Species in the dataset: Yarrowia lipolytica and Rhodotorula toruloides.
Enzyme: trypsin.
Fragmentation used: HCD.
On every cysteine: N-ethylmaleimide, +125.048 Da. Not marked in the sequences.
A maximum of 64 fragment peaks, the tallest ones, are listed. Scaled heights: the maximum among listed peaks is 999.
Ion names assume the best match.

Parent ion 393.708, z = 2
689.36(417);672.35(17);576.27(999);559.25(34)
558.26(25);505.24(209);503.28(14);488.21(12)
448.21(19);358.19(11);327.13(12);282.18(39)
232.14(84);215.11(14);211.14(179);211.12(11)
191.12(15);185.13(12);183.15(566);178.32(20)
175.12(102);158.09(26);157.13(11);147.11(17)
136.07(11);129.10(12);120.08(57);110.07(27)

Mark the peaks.
175.12 is y1 +R; 232.14 is y2 +G; 448.21 is y4 +SE; 505.24 is y5 +G; 576.27 is y6 +A; 689.36 is y7 +L; 211.14 is b2 +PL; 282.18 is b3 +A; 158.09 is y1-NH3; 215.11 is y2-NH3; 488.21 is y5-NH3; 558.26 is y6-H2O; 559.25 is y6-NH3; 183.15 is a2; 157.13 is internal LA-CO; 185.13 is internal LA

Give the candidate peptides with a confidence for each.
PLAGSEGR [near certain, 99%]

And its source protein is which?
BY PROTMAP: gi|472587963|gb|EMS25459.1| alpha 1,2-mannosyltransferase, glycosyltransferase family 15 protein [Rhodosporidium toruloides NP11] gi|647401534|emb|CDR47845.1| RHTO0S15e02674g1_1 [Rhodos... (FGENESH: predicted gene_7.424, A0A0K3CGV9, Rhodotorula toruloides), residues 85 to 92.

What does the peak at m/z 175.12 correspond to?
The peak at m/z 175.12 is the ion y1, which here means the last residue (R), charge 1+.